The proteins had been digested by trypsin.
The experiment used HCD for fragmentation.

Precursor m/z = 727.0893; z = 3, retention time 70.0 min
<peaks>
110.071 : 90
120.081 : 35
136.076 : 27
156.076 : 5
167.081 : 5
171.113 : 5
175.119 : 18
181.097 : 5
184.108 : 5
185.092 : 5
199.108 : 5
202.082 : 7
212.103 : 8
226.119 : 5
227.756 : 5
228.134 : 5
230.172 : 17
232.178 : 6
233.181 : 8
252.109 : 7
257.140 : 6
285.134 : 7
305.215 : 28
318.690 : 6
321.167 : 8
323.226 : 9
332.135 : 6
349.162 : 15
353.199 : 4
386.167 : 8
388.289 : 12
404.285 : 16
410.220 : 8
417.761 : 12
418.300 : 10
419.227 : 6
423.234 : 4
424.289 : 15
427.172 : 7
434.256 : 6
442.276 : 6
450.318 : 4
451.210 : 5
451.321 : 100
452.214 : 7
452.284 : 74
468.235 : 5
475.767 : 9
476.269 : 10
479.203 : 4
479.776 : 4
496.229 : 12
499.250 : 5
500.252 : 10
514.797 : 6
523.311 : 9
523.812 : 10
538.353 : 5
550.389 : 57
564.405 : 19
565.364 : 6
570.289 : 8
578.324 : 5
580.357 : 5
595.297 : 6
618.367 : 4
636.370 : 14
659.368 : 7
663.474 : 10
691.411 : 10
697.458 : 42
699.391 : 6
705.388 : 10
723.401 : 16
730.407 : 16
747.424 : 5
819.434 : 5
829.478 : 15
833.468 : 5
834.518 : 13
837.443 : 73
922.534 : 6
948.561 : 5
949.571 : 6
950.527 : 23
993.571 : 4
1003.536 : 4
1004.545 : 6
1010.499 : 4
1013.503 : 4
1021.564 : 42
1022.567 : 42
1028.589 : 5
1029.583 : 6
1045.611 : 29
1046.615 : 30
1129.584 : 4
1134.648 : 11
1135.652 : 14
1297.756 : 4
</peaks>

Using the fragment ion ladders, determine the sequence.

The precursor at m/z 727.0893 with charge 3+ has a neutral mass of 2178.246 Da.

Reading the y ions from the C-terminus, with water plus a proton (19.018) as the start:
y1 451.321: +432.303 = K(+304.21)
y2 550.389: +99.068 = V
y3 697.458: +147.069 = F
y4 834.518: +137.060 = H
y5 948.561: +114.043 = N
y6 1045.611: +97.050 = P
From the last y ion to the intact peptide (MH+): 1133.64 = residues left unassigned

With a proton (1.007) as the starting point, the b ladder from the N-terminus reads:
b1 452.284: +451.277 = F with the terminal +304.21
b3 636.370: +184.086 = a gap that could be P + S
b4 723.401: +87.031 = S
b5 837.443: +114.042 = N
b6 950.527: +113.084 = L/I
b7 1021.564: +71.037 = A
b8 1134.648: +113.084 = L/I

What the steps support is (+304.21)-F[184.086]SNLALPNHFVK(+304.21); they leave the rest open. Read L as L or I.

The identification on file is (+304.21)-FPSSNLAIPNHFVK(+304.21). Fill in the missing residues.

184.086 = PS (calculated 184.085)
The whole peptide comes to 2178.245 Da, against 2178.246 measured.

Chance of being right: 99%
Labelled peaks: 451.32 y1+ | 110.07 imm. H | 452.28 b1+ | 837.44 b5+ | 550.39 y2+ | 1022.57 b7+ iso1 | 697.46 y3+ | 1021.56 b7+ | 120.08 imm. F | 1046.62 y6+ iso1 | 1045.61 y6+ | 305.22 intact tag | 950.53 b6+ | 723.40 b4+ | 349.16 internal-PNH | 424.29 a1+ | 1135.65 b8+ iso1 | 636.37 b3+ | 834.52 y4+ | 417.76 y4++ | 496.23 internal-PNHF | 1134.65 b8+ | 705.39 b4-H2O+ | 523.81 y6++ iso1 | 523.31 y6++ | 386.17 internal-PSSN | 570.29 internal-PSSNLA | 212.10 internal-PN | 202.08 internal-SN | 285.13 internal-HF | 252.11 internal-NH | 514.80 y6-NH3++ | 949.57 y5+ iso1 | 922.53 a6+ | 595.30 internal-PNHFV | 257.14 internal-HF-CO | 1004.55 b7-NH3+ | 1028.59 y6-NH3+ | 948.56 y5+ | 167.08 internal-PS-H2O | 228.13 internal-NL | 185.09 internal-PS | 499.25 internal-PSSNL | 184.11 internal-PN-CO | 819.43 b5-H2O+ | 993.57 a7+